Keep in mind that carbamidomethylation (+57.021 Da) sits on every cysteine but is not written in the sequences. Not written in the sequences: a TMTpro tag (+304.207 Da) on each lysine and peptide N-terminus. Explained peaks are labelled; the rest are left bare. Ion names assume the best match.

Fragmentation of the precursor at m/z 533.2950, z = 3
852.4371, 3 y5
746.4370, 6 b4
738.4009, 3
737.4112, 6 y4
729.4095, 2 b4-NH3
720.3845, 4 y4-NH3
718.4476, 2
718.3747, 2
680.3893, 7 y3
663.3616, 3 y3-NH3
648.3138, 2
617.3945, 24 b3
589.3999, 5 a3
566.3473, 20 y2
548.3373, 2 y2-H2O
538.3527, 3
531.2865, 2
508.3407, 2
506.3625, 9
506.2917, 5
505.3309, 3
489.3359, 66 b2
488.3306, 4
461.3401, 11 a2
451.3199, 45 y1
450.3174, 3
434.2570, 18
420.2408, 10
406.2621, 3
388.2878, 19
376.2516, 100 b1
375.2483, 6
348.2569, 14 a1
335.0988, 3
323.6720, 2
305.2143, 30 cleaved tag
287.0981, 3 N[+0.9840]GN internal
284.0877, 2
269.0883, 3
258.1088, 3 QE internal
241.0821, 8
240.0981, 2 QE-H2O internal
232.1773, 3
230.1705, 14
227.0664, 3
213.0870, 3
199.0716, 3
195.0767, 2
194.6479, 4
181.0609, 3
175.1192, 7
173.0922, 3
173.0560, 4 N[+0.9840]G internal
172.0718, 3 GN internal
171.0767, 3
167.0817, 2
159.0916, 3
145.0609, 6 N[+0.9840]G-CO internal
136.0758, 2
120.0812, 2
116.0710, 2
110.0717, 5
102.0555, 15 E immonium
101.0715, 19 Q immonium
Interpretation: AIQEN[+0.9840]GNDK (confidence 99%)
Precursor error: +1.7 ppm
Backbone bonds with an ion: 8 of 8
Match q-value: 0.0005
Residues whose order the peaks leave open: none

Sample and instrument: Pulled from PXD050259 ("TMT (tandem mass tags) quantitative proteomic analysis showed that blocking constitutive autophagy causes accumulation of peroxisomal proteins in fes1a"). Origin (species): Arabidopsis thaliana. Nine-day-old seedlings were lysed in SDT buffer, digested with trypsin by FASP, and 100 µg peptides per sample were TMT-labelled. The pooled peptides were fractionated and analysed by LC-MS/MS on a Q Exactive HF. Recorded for this sample: material: seedlings; medium: MS solid medium. Proteins were cut into peptides with trypsin. Instrument: Q Exactive HF; fragmentation: HCD.